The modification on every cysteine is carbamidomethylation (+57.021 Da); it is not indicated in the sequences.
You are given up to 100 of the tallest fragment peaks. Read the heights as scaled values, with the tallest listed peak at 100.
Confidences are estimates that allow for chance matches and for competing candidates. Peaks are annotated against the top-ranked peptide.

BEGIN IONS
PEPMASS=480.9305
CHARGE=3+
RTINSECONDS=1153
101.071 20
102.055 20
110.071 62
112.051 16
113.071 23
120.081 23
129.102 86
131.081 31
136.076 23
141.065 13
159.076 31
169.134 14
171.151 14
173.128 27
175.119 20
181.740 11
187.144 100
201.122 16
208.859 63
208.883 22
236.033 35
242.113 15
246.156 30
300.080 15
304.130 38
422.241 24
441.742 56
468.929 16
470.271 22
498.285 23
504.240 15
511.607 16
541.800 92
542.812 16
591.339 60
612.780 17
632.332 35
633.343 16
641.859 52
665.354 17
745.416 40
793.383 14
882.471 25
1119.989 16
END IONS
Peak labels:
| m/z | ion |
|---|---|
| 102.055 | imm E |
| 110.071 | imm H |
| 131.081 | a2 |
| 141.065 | b2-H2O |
| 159.076 | b2 |
| 173.128 | int. TV-CO |
| 175.119 | y1 |
| 201.122 | int. TV |
| 242.113 | b3-H2O |
| 246.156 | y2 |
| 441.742 | y7^2 |
| 498.285 | y8^2 |
| 504.240 | y4 |
| 541.800 | y9^2 |
| 591.339 | y10^2 |
| 632.332 | y5 |
| 633.343 | y11-NH3^2 |
| 641.859 | y11^2 |
| 745.416 | y6 |
| 882.471 | y7 |
Match: GTTVSLHLKEEAR (0.99)
Elemental formula: C61H105N19O21
Monoisotopic mass: 1439.7732 Da
Mass error: -2.5 ppm
Explained intensity: 51%
Backbone bonds with an ion: 10 of 12
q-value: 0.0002
From protein: Histidine kinase/HSP90-like ATPase domain-containing protein (PMEA_00005099, A0AAU9WHE4)
Protein positions: 250-262

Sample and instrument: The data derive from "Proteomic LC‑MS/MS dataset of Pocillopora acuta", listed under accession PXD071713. The sample was sourced from Pocillopora acuta. Conditions of this sample: material: whole larvae (pool of 10); time: planula larva. Enzyme: trypsin. Fragmentation was carried out by HCD, with Q Exactive HF as the instrument.